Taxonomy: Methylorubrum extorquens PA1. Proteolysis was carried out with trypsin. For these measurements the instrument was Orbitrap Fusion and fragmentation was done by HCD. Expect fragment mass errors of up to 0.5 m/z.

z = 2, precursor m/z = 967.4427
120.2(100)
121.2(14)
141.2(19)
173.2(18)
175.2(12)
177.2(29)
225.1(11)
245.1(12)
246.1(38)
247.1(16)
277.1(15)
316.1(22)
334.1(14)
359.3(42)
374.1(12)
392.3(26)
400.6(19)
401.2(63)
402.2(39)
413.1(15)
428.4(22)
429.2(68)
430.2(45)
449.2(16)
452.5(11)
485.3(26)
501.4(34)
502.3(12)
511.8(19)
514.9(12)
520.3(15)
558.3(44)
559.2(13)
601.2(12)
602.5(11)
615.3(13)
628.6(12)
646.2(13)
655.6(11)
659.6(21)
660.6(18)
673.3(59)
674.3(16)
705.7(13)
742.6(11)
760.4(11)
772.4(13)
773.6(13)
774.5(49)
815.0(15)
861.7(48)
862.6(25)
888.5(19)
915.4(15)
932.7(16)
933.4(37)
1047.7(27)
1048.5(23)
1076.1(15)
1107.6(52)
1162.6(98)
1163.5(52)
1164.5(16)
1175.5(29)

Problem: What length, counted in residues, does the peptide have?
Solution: Residue count: 19.

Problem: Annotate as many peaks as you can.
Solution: {"y1": 175.2, "y2": 246.1, "y3": 359.3, "y5": 501.4, "y6": 602.5, "y7": 659.6, "y8": 774.5, "y9": 861.7, "y10": 932.7, "y11": 1047.7, "y12": 1162.6, "b2": 225.1, "b4": 429.2, "b5": 558.3, "b6": 673.3, "b7": 772.4, "a4": 401.2, "immonium F": 120.2, "y5 isotope": 502.3, "b5 isotope": 559.2, "b6 isotope": 674.3, "y9 isotope": 862.6, "y12 isotope": 1163.5}

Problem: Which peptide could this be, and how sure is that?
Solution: [Gln->pyro-Glu]-QLGFEDVDDASDGTAALAR
Probability correct: 99%
Other contenders: -

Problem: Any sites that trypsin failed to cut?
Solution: No missed cleavages.

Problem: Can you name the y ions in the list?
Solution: y1, y2, y3, y5, y6, y7, y8, y9, y10, y11 and y12.

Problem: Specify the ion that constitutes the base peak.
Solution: m/z 120.2 = immonium F; the immonium ion of phenylalanine.